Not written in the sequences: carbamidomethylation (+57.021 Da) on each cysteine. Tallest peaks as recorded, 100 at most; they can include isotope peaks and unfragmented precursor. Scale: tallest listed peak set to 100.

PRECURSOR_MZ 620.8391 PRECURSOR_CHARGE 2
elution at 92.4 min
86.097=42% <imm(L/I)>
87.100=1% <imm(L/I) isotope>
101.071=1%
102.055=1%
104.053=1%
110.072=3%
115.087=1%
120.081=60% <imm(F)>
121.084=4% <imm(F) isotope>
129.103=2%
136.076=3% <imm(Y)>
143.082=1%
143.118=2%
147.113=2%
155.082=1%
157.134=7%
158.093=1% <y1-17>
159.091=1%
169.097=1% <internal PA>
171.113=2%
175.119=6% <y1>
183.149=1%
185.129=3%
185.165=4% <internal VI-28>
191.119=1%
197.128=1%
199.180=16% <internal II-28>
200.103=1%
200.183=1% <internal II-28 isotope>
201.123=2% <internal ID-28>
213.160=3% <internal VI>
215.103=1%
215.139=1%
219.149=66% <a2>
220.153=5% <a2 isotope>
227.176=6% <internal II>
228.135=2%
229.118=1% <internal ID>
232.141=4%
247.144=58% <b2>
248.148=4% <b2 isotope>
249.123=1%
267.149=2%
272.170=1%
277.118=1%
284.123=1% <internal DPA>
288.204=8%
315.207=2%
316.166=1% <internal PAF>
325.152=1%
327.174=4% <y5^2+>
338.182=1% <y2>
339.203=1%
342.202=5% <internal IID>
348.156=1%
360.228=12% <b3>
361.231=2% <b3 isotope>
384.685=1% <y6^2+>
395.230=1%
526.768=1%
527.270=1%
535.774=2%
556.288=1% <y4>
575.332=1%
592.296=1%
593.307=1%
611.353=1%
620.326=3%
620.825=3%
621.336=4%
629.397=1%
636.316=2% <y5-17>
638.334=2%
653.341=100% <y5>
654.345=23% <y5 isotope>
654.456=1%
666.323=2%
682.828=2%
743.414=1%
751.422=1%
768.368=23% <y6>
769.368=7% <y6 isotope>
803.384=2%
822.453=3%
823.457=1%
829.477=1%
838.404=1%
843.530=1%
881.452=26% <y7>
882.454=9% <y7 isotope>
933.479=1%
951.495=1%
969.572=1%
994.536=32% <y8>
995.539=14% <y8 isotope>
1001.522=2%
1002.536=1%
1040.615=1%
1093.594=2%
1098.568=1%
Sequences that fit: {"FVIIDPAFYR": "high, 99%"}
PTMs: none
Mass error: -1.2 ppm
Matched intensity: 85%
Precursor neutral mass: 1239.664 Da
Order not fixed by the main ion series: F1-V2, A7-F8

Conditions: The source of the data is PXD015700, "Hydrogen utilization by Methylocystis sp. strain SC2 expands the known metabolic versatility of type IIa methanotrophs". Species: Methylocystis hydrogenophila. Conditions of this sample: strain: SC2; material: cells. Digest: trypsin. Instrument for these spectra: Q Exactive.